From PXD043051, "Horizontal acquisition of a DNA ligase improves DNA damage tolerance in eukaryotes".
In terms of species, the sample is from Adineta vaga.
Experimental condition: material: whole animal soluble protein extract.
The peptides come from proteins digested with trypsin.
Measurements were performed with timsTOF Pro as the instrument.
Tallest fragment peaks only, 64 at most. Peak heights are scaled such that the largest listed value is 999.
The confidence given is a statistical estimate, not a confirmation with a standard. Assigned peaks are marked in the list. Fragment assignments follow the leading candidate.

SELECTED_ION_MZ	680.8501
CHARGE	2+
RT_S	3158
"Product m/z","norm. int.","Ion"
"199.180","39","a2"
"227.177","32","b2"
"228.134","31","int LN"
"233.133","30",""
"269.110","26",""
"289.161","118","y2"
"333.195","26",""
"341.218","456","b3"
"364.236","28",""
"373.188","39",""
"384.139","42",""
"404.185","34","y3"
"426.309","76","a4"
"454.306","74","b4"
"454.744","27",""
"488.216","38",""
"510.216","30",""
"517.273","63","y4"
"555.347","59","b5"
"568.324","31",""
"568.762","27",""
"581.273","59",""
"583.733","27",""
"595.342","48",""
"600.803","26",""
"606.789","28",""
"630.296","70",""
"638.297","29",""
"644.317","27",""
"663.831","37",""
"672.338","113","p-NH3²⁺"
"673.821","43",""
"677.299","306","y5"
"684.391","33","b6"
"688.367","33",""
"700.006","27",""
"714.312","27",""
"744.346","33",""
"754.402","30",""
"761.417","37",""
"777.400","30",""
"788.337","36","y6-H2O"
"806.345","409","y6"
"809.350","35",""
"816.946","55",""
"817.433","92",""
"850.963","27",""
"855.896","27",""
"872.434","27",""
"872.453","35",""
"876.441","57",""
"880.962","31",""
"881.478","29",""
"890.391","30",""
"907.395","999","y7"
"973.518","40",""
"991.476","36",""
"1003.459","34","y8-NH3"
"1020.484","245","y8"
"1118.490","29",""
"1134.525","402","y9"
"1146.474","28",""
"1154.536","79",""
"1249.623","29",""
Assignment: LLNITEC(cam)IDNR
Reliability: secure, 99%
Next best: none found
Modifications: carbamidomethylation on C7
Molecular formula: C56H97N17O20S
Calculated mass: 1359.6816 Da
Intensity explained: 68%
Bonds covered: 8 of 10